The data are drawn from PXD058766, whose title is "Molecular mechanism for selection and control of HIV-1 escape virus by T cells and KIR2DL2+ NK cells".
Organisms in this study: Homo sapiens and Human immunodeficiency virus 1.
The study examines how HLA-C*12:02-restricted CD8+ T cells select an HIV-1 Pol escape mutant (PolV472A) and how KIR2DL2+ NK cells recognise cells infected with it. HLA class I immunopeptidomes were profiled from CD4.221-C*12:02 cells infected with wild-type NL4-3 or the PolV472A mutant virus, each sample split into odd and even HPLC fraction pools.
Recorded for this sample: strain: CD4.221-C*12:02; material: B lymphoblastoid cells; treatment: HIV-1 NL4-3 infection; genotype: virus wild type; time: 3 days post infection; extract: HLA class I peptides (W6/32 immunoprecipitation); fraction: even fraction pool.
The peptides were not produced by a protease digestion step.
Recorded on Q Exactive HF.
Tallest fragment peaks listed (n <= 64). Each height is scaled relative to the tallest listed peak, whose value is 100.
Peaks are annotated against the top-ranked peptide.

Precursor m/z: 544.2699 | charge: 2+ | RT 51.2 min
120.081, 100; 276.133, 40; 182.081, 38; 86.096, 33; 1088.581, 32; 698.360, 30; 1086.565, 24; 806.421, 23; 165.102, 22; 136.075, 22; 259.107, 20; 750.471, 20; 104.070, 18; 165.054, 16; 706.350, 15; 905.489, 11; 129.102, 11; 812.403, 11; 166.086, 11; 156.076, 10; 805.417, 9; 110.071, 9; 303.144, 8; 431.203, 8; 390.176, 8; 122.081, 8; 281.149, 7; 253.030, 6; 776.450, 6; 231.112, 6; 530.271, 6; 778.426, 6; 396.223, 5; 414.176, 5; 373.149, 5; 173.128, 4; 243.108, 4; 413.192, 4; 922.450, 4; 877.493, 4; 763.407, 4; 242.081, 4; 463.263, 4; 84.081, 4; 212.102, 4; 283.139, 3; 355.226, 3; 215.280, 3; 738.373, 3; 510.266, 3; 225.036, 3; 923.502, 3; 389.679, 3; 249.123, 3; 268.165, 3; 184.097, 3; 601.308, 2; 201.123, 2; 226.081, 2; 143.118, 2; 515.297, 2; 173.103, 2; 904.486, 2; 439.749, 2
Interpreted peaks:
156.076,y1 +H
303.144,y2 +F
431.203,y3 +Q
530.271,y4 +V
601.308,y5 +A
698.360,y6 +P
812.403,y7 +N
276.133,b2 +FQ
390.176,b3 +N
413.192,y3-H2O
414.176,y3-NH3
259.107,b2-NH3
373.149,b3-NH3
268.165,internal PAV
283.139,internal NPA
396.223,internal PAVQ
110.071,imm(H)
120.081,imm(F)
Match: FQNPAVQFH, near certain, 99%
Chemical formula: C51H70N14O13; Calculated mass: 1086.5247 Da; Mass error: +0.5 ppm; Share of listed intensity explained: 40%; Bond coverage: 7 of 8; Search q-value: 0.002; Source protein: FAD synthase (FLAD1, Q8NFF5); Organism: Homo sapiens; Observed mass: 1086.525 Da